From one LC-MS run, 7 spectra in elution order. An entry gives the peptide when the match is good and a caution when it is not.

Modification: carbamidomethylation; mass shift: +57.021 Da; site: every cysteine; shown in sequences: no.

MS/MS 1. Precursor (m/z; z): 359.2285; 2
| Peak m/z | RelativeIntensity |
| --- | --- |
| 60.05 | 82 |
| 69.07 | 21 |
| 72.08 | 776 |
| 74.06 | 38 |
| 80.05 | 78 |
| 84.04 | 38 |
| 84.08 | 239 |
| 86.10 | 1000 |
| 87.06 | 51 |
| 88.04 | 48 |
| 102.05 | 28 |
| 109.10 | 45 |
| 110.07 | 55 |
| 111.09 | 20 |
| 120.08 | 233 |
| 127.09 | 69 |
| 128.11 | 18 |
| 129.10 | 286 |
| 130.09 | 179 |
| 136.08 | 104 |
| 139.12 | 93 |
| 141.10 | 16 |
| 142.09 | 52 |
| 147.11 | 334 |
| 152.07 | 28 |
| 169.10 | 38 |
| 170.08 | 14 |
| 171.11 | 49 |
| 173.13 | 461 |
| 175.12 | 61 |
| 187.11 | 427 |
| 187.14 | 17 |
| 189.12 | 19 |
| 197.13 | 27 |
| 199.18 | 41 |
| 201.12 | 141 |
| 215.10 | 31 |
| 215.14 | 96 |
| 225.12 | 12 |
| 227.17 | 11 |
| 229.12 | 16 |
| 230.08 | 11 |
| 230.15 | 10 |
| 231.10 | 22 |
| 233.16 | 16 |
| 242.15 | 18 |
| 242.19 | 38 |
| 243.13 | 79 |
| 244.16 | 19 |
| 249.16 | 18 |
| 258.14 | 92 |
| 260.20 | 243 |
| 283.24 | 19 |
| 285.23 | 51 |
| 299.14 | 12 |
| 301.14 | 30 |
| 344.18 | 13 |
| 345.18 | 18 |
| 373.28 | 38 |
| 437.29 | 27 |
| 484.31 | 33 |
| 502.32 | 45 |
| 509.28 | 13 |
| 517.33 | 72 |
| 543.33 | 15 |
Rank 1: SLSGILK
Probability correct: 25%
Alternatives: other (75%)
Identified fragments:
  147.11 y1
  260.20 y2
  373.28 y3
  517.33 y5
  201.12 b2
  345.18 b4
  129.10 y1-H2O
  130.09 y1-NH3
  242.19 y2-H2O
  60.05 a1
  173.13 a2
  171.11 int GI
  199.18 int IL-CO
  227.17 int IL
  258.14 int LSG
  84.08 immonium K-NH3
  86.10 immonium L/I

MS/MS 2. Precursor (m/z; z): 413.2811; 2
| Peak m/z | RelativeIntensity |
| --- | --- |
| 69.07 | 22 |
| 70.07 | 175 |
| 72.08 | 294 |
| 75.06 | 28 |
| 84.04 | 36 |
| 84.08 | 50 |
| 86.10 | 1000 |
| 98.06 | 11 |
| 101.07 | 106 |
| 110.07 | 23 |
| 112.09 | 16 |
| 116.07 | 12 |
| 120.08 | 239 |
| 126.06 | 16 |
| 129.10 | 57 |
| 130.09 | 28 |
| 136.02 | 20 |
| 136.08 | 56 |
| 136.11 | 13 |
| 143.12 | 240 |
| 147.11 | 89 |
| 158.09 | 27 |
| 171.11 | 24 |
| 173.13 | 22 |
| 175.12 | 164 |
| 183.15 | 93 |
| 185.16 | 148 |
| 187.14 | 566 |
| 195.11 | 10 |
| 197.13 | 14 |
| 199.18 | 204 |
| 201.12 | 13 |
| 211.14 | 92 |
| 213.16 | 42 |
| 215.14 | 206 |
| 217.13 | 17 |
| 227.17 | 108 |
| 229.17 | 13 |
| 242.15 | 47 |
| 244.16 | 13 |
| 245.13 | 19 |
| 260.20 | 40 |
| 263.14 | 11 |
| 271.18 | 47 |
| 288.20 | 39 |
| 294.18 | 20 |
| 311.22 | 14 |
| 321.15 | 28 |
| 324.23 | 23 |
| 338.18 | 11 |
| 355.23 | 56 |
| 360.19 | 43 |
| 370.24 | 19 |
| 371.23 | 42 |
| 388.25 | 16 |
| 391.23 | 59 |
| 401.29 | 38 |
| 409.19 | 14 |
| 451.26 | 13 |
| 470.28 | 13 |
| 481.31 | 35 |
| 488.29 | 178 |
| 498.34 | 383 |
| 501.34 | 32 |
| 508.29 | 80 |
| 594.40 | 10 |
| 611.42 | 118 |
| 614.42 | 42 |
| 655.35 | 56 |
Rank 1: TLLPIIR
Probability correct: 80%
Alternatives: other (20%)
Identified fragments:
  175.12 y1
  288.20 y2
  401.29 y3
  498.34 y4
  611.42 y5
  215.14 b2
  158.09 y1-NH3
  271.18 y2-NH3
  481.31 y4-NH3
  594.40 y5-NH3
  197.13 b2-H2O
  187.14 a2
  183.15 int LP-CO
  199.18 int LL-CO
  211.14 int LP
  227.17 int LL
  324.23 int LLP
  70.07 immonium P
  86.10 immonium L/I
  112.09 immonium R-NH3

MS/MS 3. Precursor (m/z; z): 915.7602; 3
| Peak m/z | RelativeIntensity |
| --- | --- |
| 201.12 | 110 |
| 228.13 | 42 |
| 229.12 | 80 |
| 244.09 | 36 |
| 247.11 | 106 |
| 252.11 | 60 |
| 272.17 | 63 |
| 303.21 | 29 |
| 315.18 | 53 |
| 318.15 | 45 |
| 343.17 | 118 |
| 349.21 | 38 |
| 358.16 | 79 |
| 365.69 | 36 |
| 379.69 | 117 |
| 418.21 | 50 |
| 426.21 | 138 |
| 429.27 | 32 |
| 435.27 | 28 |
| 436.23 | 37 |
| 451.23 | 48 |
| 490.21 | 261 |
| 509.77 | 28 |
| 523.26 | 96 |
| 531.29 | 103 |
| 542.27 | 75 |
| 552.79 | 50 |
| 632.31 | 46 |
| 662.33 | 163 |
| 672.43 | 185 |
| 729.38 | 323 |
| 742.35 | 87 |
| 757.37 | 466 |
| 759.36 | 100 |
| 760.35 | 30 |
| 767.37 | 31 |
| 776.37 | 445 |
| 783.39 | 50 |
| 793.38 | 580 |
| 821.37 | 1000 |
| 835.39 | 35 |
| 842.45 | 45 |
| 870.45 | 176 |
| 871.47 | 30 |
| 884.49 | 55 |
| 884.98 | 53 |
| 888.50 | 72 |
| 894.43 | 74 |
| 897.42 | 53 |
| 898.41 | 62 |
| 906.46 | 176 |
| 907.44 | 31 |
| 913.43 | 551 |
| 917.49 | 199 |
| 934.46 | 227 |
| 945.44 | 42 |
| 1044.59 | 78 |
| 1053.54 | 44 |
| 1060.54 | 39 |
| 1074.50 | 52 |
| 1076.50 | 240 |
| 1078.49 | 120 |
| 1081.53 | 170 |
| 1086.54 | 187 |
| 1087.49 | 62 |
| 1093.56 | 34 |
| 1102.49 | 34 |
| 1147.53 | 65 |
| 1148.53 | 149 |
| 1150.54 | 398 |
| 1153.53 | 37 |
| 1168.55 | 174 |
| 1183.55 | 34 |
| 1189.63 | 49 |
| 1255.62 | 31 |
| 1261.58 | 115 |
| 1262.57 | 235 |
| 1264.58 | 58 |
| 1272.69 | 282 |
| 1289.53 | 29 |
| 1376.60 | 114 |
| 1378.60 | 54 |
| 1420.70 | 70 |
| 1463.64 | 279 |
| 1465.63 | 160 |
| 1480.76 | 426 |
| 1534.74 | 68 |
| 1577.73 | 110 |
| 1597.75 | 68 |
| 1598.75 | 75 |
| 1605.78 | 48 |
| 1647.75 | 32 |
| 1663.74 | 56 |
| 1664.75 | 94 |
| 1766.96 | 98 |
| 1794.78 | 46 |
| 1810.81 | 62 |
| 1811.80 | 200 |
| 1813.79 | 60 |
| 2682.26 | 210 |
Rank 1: none found
Part of the spectrum fits: RGEM[+15.9949]PPHIFSISDNAYHNMLQDR, 3+, precursor 915.43. Ions: b3 343.17, y3 418.21, b4 490.21, y4 531.29, y5 662.33, y6 776.37, b7 821.37, y7 913.43, b8 934.46, y8 1076.50, b9 1081.53, y9 1147.53, b10 1168.55, y10 1261.58, y11 1376.60, y12 1463.64, b14 1597.75, y15 1810.81

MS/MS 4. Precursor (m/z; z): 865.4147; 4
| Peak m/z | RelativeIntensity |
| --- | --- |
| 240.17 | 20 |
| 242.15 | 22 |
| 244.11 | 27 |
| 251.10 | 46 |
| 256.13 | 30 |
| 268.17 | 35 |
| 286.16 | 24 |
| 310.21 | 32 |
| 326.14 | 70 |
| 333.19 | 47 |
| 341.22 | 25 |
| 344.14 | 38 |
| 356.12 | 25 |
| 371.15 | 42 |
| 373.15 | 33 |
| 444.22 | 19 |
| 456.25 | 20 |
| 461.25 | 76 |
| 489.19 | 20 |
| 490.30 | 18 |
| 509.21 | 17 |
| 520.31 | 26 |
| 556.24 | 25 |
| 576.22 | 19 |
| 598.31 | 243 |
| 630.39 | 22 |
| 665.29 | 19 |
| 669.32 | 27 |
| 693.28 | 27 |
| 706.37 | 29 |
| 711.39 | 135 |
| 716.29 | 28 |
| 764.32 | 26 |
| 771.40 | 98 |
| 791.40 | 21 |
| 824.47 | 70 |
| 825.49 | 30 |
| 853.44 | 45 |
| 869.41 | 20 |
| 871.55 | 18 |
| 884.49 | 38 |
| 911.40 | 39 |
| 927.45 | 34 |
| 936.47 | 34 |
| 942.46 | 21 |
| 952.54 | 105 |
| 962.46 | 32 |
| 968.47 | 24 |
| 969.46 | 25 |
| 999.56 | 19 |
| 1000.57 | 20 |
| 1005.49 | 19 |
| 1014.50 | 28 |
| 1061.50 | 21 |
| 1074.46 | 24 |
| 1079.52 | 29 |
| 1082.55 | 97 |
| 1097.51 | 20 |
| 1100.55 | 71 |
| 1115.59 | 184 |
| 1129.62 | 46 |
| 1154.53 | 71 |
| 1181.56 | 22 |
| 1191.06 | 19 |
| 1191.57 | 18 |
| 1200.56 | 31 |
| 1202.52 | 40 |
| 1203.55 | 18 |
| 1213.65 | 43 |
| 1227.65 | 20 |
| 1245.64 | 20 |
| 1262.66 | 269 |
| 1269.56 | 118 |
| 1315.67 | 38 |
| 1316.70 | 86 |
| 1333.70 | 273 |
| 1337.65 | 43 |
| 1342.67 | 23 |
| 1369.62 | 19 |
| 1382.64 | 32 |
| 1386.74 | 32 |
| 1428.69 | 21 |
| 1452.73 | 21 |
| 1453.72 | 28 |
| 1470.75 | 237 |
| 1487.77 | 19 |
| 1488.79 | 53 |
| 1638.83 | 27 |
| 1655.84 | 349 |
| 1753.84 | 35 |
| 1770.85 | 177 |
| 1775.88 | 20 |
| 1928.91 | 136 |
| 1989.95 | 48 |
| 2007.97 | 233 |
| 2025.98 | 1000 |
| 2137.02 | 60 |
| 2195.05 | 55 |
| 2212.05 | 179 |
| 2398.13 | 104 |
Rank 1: EVDYSTGPIVWGEPGTNGQHAFYQLIHQGTR selected as M+1
Probability correct: 90%
Identified fragments:
  333.19 y3
  461.25 y4
  598.31 y5
  711.39 y6
  824.47 y7
  952.54 y8
  1115.59 y9
  1262.66 y10
  1333.70 y11
  1470.75 y12
  1655.84 y14
  344.14 b3
  962.46 b9
  444.22 y4-NH3
  1245.64 y10-NH3
  1452.73 y12-H2O
  1453.72 y12-NH3
  791.40 y13-NH3++
  1638.83 y14-NH3
  927.45 y16-NH3++
  2007.97 y18-NH3
  2137.02 y19-NH3
  1097.51 y20-NH3++
  326.14 b3-H2O
  489.19 b4-H2O
  576.22 b5-H2O
  242.15 int QL
  244.11 int WG
  251.10 int YS
  256.13 int TGP
  268.17 int GPI
  286.16 int VW
  310.21 int PIV
  373.15 int WGE

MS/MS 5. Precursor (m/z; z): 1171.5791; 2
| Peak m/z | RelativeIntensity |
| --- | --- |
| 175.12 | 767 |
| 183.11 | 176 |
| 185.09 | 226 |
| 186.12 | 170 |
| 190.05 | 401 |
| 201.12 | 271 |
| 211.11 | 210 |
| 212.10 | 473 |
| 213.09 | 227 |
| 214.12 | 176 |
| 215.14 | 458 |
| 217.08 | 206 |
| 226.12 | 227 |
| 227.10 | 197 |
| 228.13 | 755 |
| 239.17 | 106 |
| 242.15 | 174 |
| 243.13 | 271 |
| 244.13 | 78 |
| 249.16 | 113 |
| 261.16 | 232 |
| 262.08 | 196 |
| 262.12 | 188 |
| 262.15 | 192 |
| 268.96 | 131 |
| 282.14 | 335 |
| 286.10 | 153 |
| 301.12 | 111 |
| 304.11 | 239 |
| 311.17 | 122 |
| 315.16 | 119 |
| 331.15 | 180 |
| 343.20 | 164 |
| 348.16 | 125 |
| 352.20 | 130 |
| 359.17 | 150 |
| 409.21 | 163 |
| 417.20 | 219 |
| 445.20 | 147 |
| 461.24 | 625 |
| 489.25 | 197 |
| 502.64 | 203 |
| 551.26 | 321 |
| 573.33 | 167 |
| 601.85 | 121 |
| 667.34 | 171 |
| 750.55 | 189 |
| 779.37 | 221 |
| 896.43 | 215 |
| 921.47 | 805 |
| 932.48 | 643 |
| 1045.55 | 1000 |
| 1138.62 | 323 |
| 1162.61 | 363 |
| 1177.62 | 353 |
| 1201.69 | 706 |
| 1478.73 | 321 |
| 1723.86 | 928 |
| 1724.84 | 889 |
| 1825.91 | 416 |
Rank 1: unknown

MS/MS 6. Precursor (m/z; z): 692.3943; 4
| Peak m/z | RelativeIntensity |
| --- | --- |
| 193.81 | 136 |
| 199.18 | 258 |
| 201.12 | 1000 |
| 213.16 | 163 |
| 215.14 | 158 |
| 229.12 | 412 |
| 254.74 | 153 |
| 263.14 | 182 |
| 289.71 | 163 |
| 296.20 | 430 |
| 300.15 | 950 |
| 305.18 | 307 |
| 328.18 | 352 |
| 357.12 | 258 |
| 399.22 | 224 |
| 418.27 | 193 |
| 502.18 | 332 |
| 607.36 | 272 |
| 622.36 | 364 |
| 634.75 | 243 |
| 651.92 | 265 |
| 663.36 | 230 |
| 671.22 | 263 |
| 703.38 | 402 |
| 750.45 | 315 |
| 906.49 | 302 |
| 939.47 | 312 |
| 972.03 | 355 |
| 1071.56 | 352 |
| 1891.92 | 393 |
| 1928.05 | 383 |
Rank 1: VTLADLVLIAVIDHVTDLDKGFLTGK
Probability correct: 60%
Alternatives: other (40%)
Identified fragments:
  305.18 y3
  418.27 y4
  622.36 y6
  750.45 y7
  201.12 b2
  906.49 y17-NH3++
  296.20 b3-H2O
  300.15 int LAD
  328.18 int DLV
  399.22 int ADLV

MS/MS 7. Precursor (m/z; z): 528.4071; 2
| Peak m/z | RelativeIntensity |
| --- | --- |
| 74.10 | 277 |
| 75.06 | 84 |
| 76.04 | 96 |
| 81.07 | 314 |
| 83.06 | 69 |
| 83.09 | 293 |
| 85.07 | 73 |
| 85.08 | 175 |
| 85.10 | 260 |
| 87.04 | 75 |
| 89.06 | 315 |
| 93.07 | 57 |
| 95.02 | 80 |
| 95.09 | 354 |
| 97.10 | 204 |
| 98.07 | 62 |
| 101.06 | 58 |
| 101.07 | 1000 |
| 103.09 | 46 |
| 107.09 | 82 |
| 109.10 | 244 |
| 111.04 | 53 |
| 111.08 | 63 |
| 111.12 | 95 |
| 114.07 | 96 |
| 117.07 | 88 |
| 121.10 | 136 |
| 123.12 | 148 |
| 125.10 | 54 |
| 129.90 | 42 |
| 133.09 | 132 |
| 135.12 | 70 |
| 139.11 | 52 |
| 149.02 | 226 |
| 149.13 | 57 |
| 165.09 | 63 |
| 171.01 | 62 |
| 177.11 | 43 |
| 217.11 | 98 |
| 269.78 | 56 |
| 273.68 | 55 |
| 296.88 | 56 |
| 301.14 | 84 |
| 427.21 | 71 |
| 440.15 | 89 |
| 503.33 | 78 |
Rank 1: unidentified

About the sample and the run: In terms of species, the sample is from Schistosoma mansoni. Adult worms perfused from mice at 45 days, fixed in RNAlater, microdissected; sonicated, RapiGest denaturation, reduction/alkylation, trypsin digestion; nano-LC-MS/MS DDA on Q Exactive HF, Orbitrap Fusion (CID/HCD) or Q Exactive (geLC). The sample: material: male posterior third (back end); time: adult, 45 days after mouse infection; sex: male. The peptides come from proteins digested with trypsin.